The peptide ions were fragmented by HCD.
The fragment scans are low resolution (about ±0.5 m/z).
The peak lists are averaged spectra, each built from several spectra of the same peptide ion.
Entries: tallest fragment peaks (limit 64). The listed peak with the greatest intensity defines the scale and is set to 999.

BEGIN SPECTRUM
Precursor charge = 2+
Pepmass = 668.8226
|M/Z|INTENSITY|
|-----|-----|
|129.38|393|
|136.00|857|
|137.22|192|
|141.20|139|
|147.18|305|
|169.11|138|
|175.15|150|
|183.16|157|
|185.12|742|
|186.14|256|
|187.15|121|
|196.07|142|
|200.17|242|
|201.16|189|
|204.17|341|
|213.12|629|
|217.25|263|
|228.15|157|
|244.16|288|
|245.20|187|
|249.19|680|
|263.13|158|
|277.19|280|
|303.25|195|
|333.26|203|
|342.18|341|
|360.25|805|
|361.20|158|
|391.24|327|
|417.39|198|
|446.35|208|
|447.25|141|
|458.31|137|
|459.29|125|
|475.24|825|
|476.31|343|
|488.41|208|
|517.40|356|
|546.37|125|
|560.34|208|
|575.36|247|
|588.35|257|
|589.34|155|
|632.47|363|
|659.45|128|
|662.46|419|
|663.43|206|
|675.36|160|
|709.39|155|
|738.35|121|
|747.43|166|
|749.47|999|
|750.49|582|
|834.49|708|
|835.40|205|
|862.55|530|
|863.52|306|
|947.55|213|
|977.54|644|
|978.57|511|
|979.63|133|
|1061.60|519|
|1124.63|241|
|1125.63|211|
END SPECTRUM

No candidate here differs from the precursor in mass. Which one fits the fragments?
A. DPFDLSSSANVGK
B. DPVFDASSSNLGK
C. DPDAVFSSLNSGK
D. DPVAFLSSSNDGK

A, that is, DPFDLSSSANVGK.

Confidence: 0.99
Fragment assignments:
y(8): 749.47
b(4): 475.24
b(3): 360.25
a(2): 185.12
y(10): 977.54
b(2): 213.12
y(8) isotope: 750.49
y(9): 862.55
y(10) isotope: 978.57
y(7): 662.46
b(4) isotope: 476.31
y(2): 204.17
b(3)-H2O: 342.18
y(9) isotope: 863.52
y(1): 147.18
b(5): 588.35
y(6): 575.36
y(11): 1124.63
y(11) isotope: 1125.63
y(5): 488.41
a(5): 560.34
y(7) isotope: 663.43
y(4): 417.39
y(3): 303.25
b(6): 675.36
b(3) isotope: 361.20